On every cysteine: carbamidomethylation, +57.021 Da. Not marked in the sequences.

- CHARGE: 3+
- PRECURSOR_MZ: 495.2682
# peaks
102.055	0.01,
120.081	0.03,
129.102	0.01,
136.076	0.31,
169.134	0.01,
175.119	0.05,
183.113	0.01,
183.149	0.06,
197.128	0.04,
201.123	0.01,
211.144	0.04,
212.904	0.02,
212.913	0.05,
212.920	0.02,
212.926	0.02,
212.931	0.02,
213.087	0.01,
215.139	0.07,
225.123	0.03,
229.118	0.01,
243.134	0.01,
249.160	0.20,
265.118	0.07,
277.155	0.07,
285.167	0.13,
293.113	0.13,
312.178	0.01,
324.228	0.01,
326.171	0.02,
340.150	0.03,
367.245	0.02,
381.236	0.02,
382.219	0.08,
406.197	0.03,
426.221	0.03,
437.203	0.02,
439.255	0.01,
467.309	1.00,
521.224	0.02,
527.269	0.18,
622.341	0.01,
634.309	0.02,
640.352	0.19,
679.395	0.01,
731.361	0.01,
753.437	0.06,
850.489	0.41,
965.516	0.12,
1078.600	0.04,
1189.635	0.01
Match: IYEIDPLLTNHR
Estimated confidence: very strong, 99%
Chemical formula: C67H106N18O20
Calculated mass: 1482.7831 Da
Explained intensity: 61%
Stretches of unproven order: I1-Y2
Matched peaks: 102.055 imm E; 136.076 imm Y; 175.119 y1; 183.149 int PL-CO; 197.128 int LT-H2O; 201.123 int ID-CO; 211.144 int PL; 213.087 int DP; 215.139 int LT; 225.123 int EI-H2O; 229.118 int ID; 243.134 int EI; 249.160 a2; 265.118 int YE-CO; 277.155 b2; 293.113 int YE; 312.178 y2; 324.228 int PLL; 326.171 int IDP; 406.197 b3; 426.221 y3; 439.255 int IDPL; 521.224 int YEID; 527.269 y4; 622.341 y5-H2O; 634.309 b5; 640.352 y5; 731.361 b6; 753.437 y6; 850.489 y7; 965.516 y8; 1078.600 y9; 1189.635 y10-H2O

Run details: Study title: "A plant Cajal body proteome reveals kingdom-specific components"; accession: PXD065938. The sample under study is from Nicotiana benthamiana. Sample details: material: leaf; extract: streptavidin-enriched biotinylated proteins; treatment: biotin labelling; method: Q Exactive HF, top7; pooled peak list. Digestion was done with trypsin. The peak lists were processed by MaxQuant, which moves fragments of known charge to their 1+ m/z.